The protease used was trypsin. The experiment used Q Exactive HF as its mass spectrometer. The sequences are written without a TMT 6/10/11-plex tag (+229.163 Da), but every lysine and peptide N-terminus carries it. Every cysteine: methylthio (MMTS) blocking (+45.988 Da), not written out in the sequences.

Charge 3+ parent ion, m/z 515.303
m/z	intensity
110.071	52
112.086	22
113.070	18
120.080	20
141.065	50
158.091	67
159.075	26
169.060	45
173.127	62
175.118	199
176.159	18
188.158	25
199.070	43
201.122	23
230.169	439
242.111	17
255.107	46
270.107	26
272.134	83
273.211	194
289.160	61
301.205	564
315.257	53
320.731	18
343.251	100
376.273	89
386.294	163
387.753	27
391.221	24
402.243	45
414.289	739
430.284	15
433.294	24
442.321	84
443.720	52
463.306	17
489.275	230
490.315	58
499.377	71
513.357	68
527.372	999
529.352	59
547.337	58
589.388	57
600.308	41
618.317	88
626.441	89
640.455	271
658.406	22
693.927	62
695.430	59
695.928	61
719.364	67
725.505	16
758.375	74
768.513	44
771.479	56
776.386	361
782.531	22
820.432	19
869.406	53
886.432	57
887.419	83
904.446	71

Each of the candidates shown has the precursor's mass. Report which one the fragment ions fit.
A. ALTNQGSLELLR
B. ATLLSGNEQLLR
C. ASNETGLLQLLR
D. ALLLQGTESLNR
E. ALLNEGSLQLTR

ALLLQGTESLNR, option D. For the b and y ions, the match counts are 3 for A, 3 for B, 3 for C, 13 for D and 4 for E.

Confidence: almost certain, 99%
Interpreted peaks: 112.086 [immonium R-NH3]; 141.065 [int(GT-H2O)]; 158.091 [y(1)-NH3]; 159.075 [int(GT)]; 173.127 [int(SL-CO)]; 175.118 [y(1)]; 201.122 [int(SL)]; 230.169 [whole tag]; 272.134 [y(2)-NH3]; 273.211 [a(1)]; 289.160 [y(2)]; 301.205 [b(1)]; 386.294 [a(2)]; 402.243 [y(3)]; 414.289 [b(2)]; 443.720 [y(8)-H2O++]; 489.275 [y(4)]; 499.377 [a(3)]; 527.372 [b(3)]; 600.308 [y(5)-H2O]; 618.317 [y(5)]; 640.455 [b(4)]; 719.364 [y(6)]; 758.375 [y(7)-H2O]; 768.513 [b(5)]; 776.386 [y(7)]; 886.432 [y(8)-H2O]; 887.419 [y(8)-NH3]; 904.446 [y(8)]